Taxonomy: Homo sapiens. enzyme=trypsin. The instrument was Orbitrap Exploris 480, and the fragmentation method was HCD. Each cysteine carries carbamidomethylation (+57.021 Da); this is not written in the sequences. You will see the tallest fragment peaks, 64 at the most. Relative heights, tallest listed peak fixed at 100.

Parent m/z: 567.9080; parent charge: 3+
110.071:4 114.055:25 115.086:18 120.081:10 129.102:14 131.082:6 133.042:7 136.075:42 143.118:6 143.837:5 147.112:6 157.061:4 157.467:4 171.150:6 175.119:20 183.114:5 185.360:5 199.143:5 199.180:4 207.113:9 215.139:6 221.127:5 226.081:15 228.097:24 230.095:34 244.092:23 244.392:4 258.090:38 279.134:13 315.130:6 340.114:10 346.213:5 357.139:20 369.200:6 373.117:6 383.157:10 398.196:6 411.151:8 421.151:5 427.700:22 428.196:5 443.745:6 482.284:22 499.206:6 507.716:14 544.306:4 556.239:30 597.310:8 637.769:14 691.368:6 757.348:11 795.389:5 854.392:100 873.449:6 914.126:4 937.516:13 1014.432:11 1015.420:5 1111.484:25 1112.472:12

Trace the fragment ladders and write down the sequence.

Given a precursor m/z of 567.9080 and a charge of 3+, the neutral mass equals 1700.702 Da.

Beginning at water plus a proton (19.018), read the y ions from the C-terminus:
y1 175.119: +156.101 = R
y3 369.200: +194.081 = a gap, perhaps G + H
y4 482.284: +113.084 = L/I
y5 597.310: +115.026 = D
y6 757.348: +160.038 = C(+57.02)
y7 854.392: +97.044 = P
y8 1014.432: +160.040 = C(+57.02)
y9 1111.484: +97.052 = P
Final y -> MH+: 590.23 = an unassigned stretch

b ions: N-terminus first, starting mass one proton (1.007):
b1 114.055: +113.048 = A with the terminal +42.01
b2 228.097: +114.042 = N
b3 357.139: +129.042 = E

b 357.139 plus y 1111.484 differs from the neutral mass plus two protons by 234.09 = a gap, perhaps A + Y, or F + S, or H + P

So far the sequence reads [+42.0106]-ANE{234.09}PCPCDL{194.081}R, with masses in place of the unread parts. Each L may be isoleucine.

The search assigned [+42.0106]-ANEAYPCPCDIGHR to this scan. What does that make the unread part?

234.09 = AY (calculated 234.100)
194.081 = GH (calculated 194.080)
Its calculated mass is 1700.704 Da, and the precursor gives 1700.702.

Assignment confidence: very high
Explained peaks: 110.071 immonium H | 114.055 b1 | 133.042 immonium C(cam) | 136.075 immonium Y | 175.119 y1 | 226.081 internal-NE-H2O | 228.097 b2 | 230.095 internal-PC-CO | 244.092 internal-NE | 258.090 internal-PC | 315.130 internal-NEA | 340.114 b3-NH3 | 357.139 b3 | 369.200 y3 | 373.117 internal-PCD | 411.151 b4-NH3 | 421.151 internal-YPC | 427.700 y7^2+ | 482.284 y4 | 499.206 y8-NH3^2+ | 507.716 y8^2+ | 556.239 y9^2+ | 597.310 y5 | 637.769 y10^2+ | 757.348 y6 | 854.392 y7 | 1014.432 y8 | 1111.484 y9